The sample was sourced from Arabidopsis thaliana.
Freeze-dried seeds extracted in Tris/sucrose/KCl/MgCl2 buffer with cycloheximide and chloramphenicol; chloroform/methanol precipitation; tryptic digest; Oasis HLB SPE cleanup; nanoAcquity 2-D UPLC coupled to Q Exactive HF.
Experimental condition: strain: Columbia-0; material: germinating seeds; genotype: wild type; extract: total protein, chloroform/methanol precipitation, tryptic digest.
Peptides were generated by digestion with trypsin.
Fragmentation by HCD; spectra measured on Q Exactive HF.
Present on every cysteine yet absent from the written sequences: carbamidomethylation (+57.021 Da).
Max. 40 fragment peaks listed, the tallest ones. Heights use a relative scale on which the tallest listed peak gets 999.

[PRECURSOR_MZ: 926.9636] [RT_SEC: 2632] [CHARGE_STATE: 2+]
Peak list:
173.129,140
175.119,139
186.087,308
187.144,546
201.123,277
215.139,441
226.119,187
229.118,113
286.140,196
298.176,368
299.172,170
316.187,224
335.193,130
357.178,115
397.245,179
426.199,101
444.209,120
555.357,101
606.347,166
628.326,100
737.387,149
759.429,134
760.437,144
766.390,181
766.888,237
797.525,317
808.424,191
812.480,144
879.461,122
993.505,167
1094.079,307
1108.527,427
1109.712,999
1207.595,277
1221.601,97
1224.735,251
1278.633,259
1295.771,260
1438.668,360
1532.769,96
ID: TITVCAVDNAAMSALTSK 99%
Modifications: only the fixed ones
Elemental formula: C76H133N21O28S2
Monoisotopic mass: 1851.9070 Da
Precursor mass error: +3.0 ppm
Bonds covered: 12 of 17
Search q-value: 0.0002
Explained peaks:
y3 335.193
y6 606.347
y7 737.387
y8 808.424
y9 879.461
y10 993.505
y11 1108.527
y12 1207.595
y13 1278.633
y14 1438.668
b2 215.139
b3 316.187
b3-H2O 298.176
b4-H2O 397.245
a2 187.144
int(TV-CO) 173.129
int(NA) 186.087
int(TV) 201.123
int(AVD) 286.140